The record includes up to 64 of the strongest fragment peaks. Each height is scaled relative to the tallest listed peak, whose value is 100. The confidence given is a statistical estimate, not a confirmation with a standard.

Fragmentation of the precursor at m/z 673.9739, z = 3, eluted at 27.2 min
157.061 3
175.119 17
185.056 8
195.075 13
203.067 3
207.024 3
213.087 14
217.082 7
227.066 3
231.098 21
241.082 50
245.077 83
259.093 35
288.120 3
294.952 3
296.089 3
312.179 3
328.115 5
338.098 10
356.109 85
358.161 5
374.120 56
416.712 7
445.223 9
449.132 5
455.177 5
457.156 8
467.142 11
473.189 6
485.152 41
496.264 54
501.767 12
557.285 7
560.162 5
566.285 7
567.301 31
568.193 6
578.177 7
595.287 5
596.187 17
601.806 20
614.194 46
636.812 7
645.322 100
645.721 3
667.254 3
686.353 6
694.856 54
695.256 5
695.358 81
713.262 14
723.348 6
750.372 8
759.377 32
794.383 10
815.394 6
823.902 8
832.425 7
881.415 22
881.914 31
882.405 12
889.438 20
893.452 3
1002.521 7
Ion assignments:
ion	m/z
y1	175.12
internal ED-CO	217.08
internal ED-H2O	227.07
a2	231.10
b2-H2O	241.08
internal ED	245.08
b2	259.09
internal SAE	288.12
y2	312.18
b3-H2O	356.11
internal EEV	358.16
b3	374.12
y7 2+	416.71
y8 2+	445.22
internal DEEV	473.19
b4-H2O	485.15
y4	496.26
y9 2+	501.77
y10-H2O 2+	557.29
y10 2+	566.29
y5	567.30
y11 2+	601.81
b5-H2O	614.19
y12-NH3 2+	636.81
y12 2+	645.32
y13-NH3 2+	686.35
y13 2+	694.86
y6	695.36
b6-H2O	713.26
y14-H2O 2+	750.37
y14 2+	759.38
y7-NH3	815.39
y15 2+	823.90
y7	832.43
y16 2+	881.42
y16 2+ iso1	881.91
y8	889.44
y9	1002.52
Candidates:
  EEDEEVSAELGHQAPSHR, probability 99%
Mods: none; Calculated mass: 2018.8930 Da; Mass error: +3.4 ppm; Protein: Sarcoplasmic reticulum histidine-rich calcium-binding protein (HRC, P23327); Protein positions: 425-442; Organism: Homo sapiens; Precursor neutral mass: 2018.900 Da

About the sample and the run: The specimen is from Homo sapiens. The digestion used trypsin. Fragmentation was done with HCD.